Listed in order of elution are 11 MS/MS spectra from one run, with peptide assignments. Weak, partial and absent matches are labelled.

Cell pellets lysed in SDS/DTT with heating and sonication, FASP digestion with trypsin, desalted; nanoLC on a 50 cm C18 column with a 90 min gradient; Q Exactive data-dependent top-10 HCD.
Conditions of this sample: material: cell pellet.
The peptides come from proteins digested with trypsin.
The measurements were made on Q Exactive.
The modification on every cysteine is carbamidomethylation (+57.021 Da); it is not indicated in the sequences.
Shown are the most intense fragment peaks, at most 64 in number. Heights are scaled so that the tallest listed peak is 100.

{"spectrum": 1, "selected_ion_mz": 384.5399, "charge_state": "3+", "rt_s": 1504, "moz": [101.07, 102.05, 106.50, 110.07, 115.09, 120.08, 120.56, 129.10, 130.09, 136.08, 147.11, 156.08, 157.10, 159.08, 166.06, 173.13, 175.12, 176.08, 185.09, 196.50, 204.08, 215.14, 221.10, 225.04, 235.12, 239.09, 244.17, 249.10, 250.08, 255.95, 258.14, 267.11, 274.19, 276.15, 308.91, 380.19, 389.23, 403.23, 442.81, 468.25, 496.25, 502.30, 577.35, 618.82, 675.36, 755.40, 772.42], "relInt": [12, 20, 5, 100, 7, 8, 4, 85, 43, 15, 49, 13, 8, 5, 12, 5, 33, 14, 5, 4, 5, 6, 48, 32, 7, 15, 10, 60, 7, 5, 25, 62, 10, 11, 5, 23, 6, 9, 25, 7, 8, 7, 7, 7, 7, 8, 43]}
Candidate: IEHPSAQIEK
Posterior probability: 0.90
PTMs: none
Elemental formula: C50H82N14O17
Calculated monoisotopic mass: 1150.5982 Da
Precursor neutral mass: 1150.598 Da
Matched peaks:
- imm(Q), 101.07
- imm(E), 102.05
- imm(H), 110.07
- y1-H2O, 129.10
- y1-NH3, 130.09
- y1, 147.11
- a2, 215.14
- y2-H2O, 258.14
- y2, 276.15
- b3, 380.19
- y3, 389.23
- y6, 675.36
- y7-NH3, 755.40
- y7, 772.42

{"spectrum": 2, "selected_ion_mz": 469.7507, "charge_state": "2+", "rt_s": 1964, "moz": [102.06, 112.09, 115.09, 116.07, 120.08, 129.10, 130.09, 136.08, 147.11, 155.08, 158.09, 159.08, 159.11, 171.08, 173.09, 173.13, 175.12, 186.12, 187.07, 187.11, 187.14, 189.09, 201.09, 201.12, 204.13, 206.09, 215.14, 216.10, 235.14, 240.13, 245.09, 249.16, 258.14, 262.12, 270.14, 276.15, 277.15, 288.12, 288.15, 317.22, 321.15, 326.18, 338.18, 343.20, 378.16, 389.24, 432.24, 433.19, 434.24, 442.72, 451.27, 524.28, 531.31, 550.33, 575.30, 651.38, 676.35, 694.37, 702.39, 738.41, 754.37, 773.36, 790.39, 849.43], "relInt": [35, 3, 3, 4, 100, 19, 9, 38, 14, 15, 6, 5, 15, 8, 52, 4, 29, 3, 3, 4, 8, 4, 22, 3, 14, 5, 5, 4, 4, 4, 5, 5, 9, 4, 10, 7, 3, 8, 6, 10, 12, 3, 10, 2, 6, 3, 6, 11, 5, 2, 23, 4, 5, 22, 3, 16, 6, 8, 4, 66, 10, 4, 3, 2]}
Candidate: no peptide assigned
Precursor neutral mass: 937.487 Da

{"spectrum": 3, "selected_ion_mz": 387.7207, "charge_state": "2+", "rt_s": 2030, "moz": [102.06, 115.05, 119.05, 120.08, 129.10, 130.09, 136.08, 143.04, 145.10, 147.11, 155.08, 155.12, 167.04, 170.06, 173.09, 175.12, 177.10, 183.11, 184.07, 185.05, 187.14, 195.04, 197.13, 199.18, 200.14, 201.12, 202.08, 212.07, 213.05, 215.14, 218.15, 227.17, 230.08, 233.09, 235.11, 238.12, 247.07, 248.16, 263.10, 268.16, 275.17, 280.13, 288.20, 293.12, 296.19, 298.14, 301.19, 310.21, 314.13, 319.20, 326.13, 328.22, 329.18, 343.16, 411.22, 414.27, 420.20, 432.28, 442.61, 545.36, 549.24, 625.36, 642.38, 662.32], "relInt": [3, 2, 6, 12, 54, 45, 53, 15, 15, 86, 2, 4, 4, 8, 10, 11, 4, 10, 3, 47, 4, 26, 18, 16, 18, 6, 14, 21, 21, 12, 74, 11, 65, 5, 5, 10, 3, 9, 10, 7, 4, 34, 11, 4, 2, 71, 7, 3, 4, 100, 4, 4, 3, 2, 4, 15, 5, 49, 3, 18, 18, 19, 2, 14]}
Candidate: DNILTAK
Posterior probability: 0.95
PTMs: none
Elemental formula: C33H59N9O12
Calculated monoisotopic mass: 773.4283 Da
Precursor neutral mass: 773.427 Da
Matched peaks:
- y1-H2O, 129.10
- y1-NH3, 130.09
- internal TA-CO, 145.10
- y1, 147.11
- internal TA-H2O, 155.08
- internal TA, 173.09
- internal LT-CO, 187.14
- internal LT-H2O, 197.13
- internal IL-CO, 199.18
- y2-H2O, 200.14
- y2-NH3, 201.12
- a2, 202.08
- b2-H2O, 212.07
- b2-NH3, 213.05
- internal LT, 215.14
- y2, 218.15
- internal IL, 227.17
- b2, 230.08
- y3-H2O, 301.19
- internal ILT-H2O, 310.21
- y3, 319.20
- b3-NH3, 326.13
- internal ILT, 328.22
- b3, 343.16
- y4-H2O, 414.27
- y4, 432.28
- y5, 545.36
- y6-NH3, 642.38

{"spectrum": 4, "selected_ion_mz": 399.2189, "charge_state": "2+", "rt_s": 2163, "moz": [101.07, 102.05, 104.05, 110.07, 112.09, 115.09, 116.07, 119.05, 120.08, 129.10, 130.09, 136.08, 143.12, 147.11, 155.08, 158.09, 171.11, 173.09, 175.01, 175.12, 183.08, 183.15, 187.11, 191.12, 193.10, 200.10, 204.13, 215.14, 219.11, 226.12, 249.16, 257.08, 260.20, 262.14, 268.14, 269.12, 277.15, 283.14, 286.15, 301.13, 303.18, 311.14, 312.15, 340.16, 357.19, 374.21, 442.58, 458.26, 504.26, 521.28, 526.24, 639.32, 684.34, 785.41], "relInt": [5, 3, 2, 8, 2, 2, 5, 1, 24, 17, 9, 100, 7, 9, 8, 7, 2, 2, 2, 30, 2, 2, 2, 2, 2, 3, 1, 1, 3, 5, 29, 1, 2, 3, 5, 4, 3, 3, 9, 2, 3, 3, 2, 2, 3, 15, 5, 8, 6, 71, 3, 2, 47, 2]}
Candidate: none found
Precursor neutral mass: 796.423 Da

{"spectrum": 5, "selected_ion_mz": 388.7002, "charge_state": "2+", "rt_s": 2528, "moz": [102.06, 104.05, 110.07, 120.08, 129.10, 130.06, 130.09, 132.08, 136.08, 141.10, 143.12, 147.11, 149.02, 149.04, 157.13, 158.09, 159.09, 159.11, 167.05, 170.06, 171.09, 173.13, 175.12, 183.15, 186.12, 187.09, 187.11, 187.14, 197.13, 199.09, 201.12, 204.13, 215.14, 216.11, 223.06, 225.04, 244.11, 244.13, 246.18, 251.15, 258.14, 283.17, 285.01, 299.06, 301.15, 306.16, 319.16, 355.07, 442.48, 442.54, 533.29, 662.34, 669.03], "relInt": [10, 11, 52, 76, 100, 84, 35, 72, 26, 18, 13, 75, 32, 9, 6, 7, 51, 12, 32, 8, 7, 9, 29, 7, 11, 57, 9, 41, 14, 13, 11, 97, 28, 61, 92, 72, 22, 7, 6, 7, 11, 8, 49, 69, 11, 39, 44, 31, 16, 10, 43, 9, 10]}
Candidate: GWTLDGK
Posterior probability: 0.50
Lower-ranked matches: something else - 0.50
Precursor neutral mass: 775.386 Da
Matched peaks:
- y1-H2O, 129.10
- y1-NH3, 130.09
- y1, 147.11
- imm(W), 159.09
- y2-H2O, 186.12
- y2-NH3, 187.11
- y2, 204.13
- a2, 216.11
- b2, 244.11
- y5-H2O²⁺, 258.14
- y3-H2O, 301.15
- y3, 319.16
- y5, 533.29

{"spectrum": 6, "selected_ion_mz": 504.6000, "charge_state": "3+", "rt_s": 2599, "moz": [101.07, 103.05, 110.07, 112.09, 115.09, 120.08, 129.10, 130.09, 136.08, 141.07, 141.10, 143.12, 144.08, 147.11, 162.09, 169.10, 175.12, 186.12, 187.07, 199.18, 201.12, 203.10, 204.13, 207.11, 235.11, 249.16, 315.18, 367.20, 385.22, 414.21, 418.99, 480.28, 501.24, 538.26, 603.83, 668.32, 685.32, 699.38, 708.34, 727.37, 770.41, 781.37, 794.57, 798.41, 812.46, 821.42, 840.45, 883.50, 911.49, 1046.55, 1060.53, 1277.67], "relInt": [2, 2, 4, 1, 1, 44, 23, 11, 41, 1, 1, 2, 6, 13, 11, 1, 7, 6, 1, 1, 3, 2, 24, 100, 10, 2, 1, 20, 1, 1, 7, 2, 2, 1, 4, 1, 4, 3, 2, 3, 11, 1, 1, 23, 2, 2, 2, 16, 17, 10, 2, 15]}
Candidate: SFAGERPSSLIYGK
Posterior probability: 0.90
PTMs: none
Elemental formula: C68H106N18O21
Calculated monoisotopic mass: 1510.7780 Da
Precursor neutral mass: 1510.778 Da
Matched peaks:
- imm(R-NH3), 112.09
- imm(F), 120.08
- y1-H2O, 129.10
- y1-NH3, 130.09
- imm(Y), 136.08
- y1, 147.11
- y2-H2O, 186.12
- internal GE, 187.07
- internal SL, 201.12
- y2, 204.13
- a2, 207.11
- b2, 235.11
- y3, 367.20
- internal AGER, 414.21
- y4, 480.28
- y11²⁺, 603.83
- y12, 1277.67

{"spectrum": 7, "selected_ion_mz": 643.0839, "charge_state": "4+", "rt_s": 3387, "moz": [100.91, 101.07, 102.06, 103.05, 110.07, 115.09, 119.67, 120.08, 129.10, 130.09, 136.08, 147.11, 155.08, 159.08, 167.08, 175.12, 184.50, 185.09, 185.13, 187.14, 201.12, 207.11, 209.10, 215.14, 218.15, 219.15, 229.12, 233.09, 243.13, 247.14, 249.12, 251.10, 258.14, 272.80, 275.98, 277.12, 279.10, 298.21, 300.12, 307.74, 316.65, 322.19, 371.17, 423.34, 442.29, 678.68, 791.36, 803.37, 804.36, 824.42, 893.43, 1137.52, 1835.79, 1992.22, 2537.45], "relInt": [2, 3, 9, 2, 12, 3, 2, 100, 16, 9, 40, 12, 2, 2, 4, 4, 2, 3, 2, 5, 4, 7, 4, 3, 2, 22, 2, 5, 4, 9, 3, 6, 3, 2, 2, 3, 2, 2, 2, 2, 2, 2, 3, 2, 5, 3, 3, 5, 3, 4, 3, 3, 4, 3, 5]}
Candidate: unassigned
Precursor neutral mass: 2568.306 Da

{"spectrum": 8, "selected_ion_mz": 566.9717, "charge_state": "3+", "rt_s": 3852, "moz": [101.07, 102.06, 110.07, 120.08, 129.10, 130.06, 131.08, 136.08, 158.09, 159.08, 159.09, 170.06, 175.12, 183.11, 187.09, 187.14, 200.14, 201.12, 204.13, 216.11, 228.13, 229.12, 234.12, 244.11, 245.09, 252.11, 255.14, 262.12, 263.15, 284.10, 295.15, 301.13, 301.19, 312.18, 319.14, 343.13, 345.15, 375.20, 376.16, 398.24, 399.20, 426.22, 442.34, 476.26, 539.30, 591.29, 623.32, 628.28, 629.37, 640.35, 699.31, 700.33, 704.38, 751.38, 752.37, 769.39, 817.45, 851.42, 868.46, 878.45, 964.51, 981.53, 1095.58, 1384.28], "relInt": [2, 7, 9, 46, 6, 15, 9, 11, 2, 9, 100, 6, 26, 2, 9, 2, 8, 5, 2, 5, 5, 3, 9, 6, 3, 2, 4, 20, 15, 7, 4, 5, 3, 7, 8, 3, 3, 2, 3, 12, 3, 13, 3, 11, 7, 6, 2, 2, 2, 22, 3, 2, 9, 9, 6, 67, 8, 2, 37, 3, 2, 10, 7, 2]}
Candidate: not identified
Precursor neutral mass: 1697.893 Da
Seems to contain ions of: TGWNFNLVETLNHR [z=3] - b2 159.08, y1 175.12, y2 312.18, b3 345.15, y3 426.22, y4 539.30, y6 769.39, y7 868.46

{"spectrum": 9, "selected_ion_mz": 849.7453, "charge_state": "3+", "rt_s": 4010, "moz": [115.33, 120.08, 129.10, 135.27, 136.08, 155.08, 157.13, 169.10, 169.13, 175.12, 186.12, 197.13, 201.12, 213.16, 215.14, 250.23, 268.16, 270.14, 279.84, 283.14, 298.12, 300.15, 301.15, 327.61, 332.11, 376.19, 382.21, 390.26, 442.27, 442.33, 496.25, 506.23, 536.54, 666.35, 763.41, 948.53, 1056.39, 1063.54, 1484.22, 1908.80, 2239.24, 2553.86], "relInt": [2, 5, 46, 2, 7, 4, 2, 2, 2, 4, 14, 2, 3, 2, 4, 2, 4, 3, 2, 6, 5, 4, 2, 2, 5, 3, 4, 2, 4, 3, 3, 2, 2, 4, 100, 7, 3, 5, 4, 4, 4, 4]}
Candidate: LSPECELGDEIDIVVDPKTFDR
Posterior probability: 0.60
Lower-ranked matches: something else - 0.40
Precursor neutral mass: 2546.214 Da
Matched peaks:
- imm(F), 120.08
- y1, 175.12
- b2, 201.12
- internal IV, 213.16
- internal ELG, 300.15
- y6²⁺, 382.21
- y5, 666.35
- y6, 763.41

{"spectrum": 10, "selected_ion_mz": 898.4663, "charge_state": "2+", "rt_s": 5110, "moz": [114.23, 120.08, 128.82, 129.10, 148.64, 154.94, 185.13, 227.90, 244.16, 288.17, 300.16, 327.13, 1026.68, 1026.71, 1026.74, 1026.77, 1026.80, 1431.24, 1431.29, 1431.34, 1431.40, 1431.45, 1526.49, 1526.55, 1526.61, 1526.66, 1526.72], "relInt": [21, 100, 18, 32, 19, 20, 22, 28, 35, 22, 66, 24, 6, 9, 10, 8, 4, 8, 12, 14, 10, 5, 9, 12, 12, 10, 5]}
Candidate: LADFFEAALQFGIEPK
Posterior probability: 0.60
Lower-ranked matches: something else - 0.40
Precursor neutral mass: 1794.918 Da
Matched peaks:
- imm(F), 120.08
- y1-H2O, 129.10
- b2, 185.13
- y2, 244.16
- b3, 300.16

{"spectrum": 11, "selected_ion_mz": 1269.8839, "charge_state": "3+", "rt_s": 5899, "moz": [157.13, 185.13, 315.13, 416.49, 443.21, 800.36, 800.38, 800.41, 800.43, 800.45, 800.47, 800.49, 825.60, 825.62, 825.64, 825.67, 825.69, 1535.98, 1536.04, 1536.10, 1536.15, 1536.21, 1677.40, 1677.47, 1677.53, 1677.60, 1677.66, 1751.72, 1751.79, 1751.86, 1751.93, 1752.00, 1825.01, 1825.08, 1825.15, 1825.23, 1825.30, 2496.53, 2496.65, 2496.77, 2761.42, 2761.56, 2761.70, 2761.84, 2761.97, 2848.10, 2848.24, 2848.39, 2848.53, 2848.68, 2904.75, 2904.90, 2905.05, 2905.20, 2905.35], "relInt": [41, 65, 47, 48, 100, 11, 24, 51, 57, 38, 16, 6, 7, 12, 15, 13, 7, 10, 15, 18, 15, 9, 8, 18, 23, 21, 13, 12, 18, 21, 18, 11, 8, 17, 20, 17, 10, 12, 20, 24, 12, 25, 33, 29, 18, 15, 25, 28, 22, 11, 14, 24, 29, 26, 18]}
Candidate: no reliable match
Precursor neutral mass: 3806.630 Da